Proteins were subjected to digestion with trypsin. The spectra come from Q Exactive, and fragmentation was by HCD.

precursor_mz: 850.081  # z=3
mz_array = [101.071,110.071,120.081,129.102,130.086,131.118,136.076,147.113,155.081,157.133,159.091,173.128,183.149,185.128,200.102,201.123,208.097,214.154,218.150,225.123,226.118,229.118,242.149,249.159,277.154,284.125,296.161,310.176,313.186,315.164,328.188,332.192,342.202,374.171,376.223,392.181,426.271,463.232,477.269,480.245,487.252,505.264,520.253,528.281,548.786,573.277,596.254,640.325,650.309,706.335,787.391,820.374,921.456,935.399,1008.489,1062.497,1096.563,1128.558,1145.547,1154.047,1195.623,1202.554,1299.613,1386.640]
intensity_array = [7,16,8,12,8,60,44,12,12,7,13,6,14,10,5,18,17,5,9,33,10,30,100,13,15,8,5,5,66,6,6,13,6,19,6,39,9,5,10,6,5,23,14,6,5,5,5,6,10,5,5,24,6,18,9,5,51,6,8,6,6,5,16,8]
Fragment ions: y1+ at 147.113, y2+ at 218.150, y3+ at 332.192, y4+ at 463.232, y5+ at 520.253, y6+ at 706.335, y8+ at 820.374, y9+ at 935.399, y11+ at 1145.547, y11++ at 573.277, y12+ at 1202.554, y13+ at 1299.613, y13++ at 650.309, y14+ at 1386.640, y22++ at 1154.047, b2+ at 242.149, b3+ at 313.186, b4+ at 426.271, y1-H2O+ at 129.102, y1-NH3+ at 130.086, y2-NH3+ at 201.123, y3-NH3+ at 315.164, b2-NH3+ at 225.123, b3-NH3+ at 296.161, a2+ at 214.154, internal-PG at 155.081, internal-AL-CO at 157.133, internal-AL at 185.128, internal-QA at 200.102, internal-LD at 229.118, internal-LLD at 342.202, internal-PGPID at 480.245, internal-LLDW at 528.281, Imm-Q at 101.071, Imm-H at 110.071, Imm-W at 159.091
Best candidate: LQALLDWNHASPGPIDGGWGMNAK
Posterior probability: 99%
Close rivals: none close
Molecular formula: C114H170N32O33S
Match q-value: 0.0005
Residues whose order the peaks leave open: L1-Q2, L5-A10, P14-I15